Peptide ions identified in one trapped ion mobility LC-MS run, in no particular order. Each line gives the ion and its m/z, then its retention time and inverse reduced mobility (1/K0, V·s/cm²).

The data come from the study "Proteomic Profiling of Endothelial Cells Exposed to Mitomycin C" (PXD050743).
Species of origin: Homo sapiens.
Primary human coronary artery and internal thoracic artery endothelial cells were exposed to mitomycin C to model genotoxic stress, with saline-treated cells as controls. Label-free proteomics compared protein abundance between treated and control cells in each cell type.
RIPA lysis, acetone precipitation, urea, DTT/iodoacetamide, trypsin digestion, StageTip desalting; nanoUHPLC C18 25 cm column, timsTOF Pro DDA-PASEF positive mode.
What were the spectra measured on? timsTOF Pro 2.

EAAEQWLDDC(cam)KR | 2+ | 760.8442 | 19.3 min | 1.012
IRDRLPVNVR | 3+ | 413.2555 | 15.1 min | 0.767
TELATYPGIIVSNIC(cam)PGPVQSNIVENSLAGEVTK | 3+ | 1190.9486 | 59.5 min | 1.197
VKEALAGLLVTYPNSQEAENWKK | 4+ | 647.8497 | 40.6 min | 0.904
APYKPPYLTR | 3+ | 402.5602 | 18.4 min | 0.759
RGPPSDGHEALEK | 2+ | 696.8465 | 7.0 min | 0.953
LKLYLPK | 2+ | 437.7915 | 27.1 min | 0.820
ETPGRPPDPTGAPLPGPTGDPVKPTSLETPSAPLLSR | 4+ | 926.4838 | 44.7 min | 1.067
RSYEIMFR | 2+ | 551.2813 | 23.0 min | 0.882
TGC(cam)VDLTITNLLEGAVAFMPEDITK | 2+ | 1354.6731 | 64.1 min | 1.404
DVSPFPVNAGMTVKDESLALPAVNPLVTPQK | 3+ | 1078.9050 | 58.4 min | 1.276
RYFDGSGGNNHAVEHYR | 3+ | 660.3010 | 9.7 min | 0.893
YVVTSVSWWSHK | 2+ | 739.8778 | 36.1 min | 1.049
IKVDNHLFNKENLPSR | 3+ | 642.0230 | 21.9 min | 0.881
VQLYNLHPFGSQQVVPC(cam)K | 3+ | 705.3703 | 39.4 min | 0.909
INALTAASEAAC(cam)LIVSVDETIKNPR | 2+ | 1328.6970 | 62.6 min | 1.487
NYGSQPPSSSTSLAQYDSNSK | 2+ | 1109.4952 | 18.1 min | 1.169
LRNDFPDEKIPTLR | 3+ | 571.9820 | 29.1 min | 0.869
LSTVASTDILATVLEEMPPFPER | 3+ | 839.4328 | 63.5 min | 1.055
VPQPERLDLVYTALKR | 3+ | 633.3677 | 38.3 min | 0.915
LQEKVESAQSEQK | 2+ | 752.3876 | 7.0 min | 1.036
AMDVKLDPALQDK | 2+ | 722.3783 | 26.0 min | 1.052
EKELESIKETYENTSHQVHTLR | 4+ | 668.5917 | 25.2 min | 0.955
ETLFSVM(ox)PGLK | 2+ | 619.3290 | 40.8 min | 0.924
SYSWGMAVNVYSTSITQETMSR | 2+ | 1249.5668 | 52.6 min | 1.320
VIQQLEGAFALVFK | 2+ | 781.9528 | 61.3 min | 1.133
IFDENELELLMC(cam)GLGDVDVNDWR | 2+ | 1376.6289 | 63.2 min | 1.372
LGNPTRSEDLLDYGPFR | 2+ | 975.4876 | 43.4 min | 1.151
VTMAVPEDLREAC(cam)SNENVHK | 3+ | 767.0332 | 24.7 min | 0.978
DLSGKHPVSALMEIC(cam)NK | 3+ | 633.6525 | 29.6 min | 0.859
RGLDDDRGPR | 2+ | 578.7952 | 6.4 min | 0.883
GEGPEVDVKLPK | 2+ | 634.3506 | 23.3 min | 0.967
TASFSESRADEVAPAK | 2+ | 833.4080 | 13.2 min | 1.126
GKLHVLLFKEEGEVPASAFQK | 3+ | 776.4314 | 35.3 min | 0.962
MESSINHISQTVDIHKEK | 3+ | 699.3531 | 17.3 min | 0.971
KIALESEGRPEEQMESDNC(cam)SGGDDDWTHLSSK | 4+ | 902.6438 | 25.9 min | 1.006
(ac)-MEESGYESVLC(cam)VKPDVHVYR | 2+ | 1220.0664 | 44.6 min | 1.334
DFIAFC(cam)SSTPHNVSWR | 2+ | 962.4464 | 40.8 min | 1.210
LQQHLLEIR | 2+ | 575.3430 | 23.5 min | 0.945
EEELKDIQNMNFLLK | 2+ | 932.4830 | 49.1 min | 1.219
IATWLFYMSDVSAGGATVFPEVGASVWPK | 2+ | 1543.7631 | 63.1 min | 1.471
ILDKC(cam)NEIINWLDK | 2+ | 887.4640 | 47.1 min | 1.119
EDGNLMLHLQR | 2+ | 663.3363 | 25.9 min | 0.993
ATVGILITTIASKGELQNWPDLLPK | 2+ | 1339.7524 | 61.7 min | 1.477
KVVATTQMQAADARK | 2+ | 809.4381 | 8.6 min | 1.075
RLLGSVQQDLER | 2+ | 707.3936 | 22.8 min | 1.015
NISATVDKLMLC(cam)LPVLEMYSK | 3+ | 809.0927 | 61.7 min | 0.969
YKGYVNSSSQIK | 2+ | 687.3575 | 10.0 min | 0.993
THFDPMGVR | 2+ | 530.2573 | 17.8 min | 0.856
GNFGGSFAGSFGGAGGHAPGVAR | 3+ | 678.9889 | 30.6 min | 0.952
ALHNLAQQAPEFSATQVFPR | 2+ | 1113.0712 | 41.3 min | 1.256
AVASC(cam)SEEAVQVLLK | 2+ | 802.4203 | 40.7 min | 1.050
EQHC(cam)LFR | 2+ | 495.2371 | 11.8 min | 0.827
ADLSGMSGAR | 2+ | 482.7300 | 11.4 min | 0.808
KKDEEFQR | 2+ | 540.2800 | 5.5 min | 0.856
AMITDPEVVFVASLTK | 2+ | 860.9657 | 59.6 min | 1.125
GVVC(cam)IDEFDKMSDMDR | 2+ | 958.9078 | 39.8 min | 1.116
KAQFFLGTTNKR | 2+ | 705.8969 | 15.8 min | 1.015
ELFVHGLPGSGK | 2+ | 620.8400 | 27.7 min | 0.958
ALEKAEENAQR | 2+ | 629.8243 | 6.4 min | 0.957
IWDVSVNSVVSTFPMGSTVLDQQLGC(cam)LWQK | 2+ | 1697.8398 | 62.7 min | 1.513
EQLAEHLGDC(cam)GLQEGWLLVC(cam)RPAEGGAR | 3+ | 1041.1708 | 49.2 min | 1.201
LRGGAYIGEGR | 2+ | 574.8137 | 10.8 min | 0.917
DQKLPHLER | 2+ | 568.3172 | 12.5 min | 0.922
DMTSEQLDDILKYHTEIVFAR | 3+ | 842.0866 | 55.0 min | 1.047
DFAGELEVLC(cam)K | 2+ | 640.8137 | 45.3 min | 0.940